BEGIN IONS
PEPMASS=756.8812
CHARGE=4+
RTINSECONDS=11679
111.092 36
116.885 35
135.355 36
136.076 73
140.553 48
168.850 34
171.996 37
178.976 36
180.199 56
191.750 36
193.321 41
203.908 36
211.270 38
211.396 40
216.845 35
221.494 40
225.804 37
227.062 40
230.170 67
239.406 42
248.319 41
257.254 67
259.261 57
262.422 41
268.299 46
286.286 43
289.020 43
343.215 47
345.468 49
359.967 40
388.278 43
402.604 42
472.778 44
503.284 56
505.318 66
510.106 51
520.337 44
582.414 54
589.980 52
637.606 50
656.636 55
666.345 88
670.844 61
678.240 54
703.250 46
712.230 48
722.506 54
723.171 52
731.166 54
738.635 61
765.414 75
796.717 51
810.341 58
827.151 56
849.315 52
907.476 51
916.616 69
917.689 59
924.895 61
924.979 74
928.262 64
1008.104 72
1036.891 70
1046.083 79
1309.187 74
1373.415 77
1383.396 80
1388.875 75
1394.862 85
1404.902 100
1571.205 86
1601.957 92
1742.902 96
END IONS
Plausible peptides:
#1 [+229.1629]-LC[+57.0215]YVALDFEQEMSTAASSSSLEK[+229.1629]	low
Observed mass: 3023.496 Da
Fragment assignments: 136.076 -> imm(Y); 230.170 -> intact tag; 503.284 -> b2; 505.318 -> y2; 666.345 -> b3; 765.414 -> b4

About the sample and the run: Biological source: Mytilus galloprovincialis. Sample conditions: material: oocytes; multiplexed conditions: seawater control, DMSO 1.5 M, ethylene glycol 1.5 M, each cryoprotectant with flash freezing or monitored slow freezing; fraction: 6. Digestion protease: trypsin. Spectrometer: LTQ Orbitrap Elite.